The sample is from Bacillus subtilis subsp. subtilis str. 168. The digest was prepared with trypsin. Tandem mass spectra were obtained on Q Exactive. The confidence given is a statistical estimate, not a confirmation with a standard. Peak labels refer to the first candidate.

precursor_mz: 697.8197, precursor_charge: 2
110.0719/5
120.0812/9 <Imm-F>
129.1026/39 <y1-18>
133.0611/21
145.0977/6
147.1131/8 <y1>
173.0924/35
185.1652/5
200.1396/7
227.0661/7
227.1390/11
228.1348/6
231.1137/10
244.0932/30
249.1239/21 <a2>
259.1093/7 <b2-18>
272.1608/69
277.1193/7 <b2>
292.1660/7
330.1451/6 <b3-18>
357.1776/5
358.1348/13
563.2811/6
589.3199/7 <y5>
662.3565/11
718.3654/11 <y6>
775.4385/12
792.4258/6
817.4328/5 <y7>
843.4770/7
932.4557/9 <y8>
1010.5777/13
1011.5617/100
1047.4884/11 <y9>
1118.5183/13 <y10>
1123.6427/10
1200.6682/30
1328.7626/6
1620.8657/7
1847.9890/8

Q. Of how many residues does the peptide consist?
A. The peptide is 12 residues long.

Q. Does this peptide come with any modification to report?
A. No, nothing to report.

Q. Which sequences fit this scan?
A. EFADDVEAEIEK, probability 0.99

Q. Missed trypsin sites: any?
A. No site was missed.

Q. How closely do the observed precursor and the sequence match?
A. Using the theoretical m/z of 697.8197, one obtains an error of 0.0 ppm.

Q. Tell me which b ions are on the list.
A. b2.